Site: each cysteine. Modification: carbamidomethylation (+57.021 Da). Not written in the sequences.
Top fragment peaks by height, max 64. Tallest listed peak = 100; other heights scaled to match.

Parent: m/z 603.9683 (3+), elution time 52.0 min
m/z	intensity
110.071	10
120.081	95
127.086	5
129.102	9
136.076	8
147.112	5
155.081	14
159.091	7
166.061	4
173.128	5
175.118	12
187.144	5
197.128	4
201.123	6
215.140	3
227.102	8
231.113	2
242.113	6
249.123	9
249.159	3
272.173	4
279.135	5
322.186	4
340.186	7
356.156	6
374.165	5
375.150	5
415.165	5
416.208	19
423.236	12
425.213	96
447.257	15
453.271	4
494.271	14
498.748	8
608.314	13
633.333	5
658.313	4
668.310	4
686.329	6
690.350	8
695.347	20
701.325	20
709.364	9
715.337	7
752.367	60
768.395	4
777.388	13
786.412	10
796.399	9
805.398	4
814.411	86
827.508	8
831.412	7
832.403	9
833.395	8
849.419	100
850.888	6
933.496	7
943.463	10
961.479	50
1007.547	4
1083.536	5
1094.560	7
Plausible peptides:
1. KGPMETGLFPGSNATFR, almost certain
Formula: C80H124N22O24S | Calculated monoisotopic mass: 1808.8880 Da | Precursor error: -2.7 ppm | Measured neutral mass: 1808.883 Da
What each peak is: 175.118 y1 +R, 322.186 y2 +F, 423.236 y3 +T, 494.271 y4 +A, 608.314 y5 +N, 695.347 y6 +S, 752.367 y7 +G, 849.419 y8 +P, 425.213 y8^2, 498.748 y9^2 +F, 701.325 b7, 814.411 b8 +L, 961.479 b9 +F, 831.412 y8-H2O, 416.208 y8-H2O^2, 796.399 b8-H2O, 943.463 b9-H2O, 786.412 a8, 127.086 internal GP-CO, 155.081 internal GP, 231.113 internal TF-H2O, 242.113 internal PGS, 249.123 internal TF, 356.156 internal PGSN, 374.165 internal SNAT, 415.165 internal GPME, 120.081 immonium F

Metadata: In terms of species, the sample is from Homo sapiens. Proteolysis was carried out with trypsin. MS/MS fragmentation: HCD.